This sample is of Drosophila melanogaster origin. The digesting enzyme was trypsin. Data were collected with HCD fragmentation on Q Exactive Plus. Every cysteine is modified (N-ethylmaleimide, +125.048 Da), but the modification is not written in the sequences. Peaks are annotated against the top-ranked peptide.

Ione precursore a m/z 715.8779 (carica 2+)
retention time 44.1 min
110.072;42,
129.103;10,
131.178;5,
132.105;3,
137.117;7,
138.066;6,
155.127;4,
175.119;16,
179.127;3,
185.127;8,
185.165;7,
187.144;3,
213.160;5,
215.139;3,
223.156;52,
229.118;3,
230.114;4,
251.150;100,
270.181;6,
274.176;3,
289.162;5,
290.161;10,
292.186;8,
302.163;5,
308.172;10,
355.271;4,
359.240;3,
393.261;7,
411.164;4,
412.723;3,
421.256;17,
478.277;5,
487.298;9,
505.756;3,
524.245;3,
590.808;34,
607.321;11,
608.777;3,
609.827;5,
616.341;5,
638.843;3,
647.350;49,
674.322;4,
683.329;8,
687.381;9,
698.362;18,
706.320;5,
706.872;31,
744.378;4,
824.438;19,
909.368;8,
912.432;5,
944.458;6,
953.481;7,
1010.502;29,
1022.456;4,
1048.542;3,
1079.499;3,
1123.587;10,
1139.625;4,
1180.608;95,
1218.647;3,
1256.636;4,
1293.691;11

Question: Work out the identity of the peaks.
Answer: {"110.072": "Imm-H", "175.119": "y1+", "185.127": "int. AL", "223.156": "a2+", "251.150": "b2+", "290.161": "b3-H2O+", "308.172": "b3+", "359.240": "y3+", "393.261": "a4+", "412.723": "y7++", "421.256": "b4+", "478.277": "b5+", "487.298": "y4+", "505.756": "y9++", "590.808": "y11++", "607.321": "b6+", "616.341": "y5+", "647.350": "y12++", "687.381": "y6+", "706.872": "parent-H2O++", "744.378": "b7+", "824.438": "y7+", "944.458": "b9+", "953.481": "y8+", "1010.502": "y9+", "1123.587": "y10+", "1180.608": "y11+", "1256.636": "b12+", "1293.691": "y12+"}

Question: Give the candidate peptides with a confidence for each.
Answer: HLGLGEHAEQALR (almost certain)

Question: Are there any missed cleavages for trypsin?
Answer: Missed sites: 0.

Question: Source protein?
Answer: Programmed cell death protein 4 (Pdcd4, Q9VY91), residues 321 to 333.

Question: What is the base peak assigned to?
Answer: The ion observed at m/z 251.150 is b2+. It represents the first 2 residues (HL), charge 1+.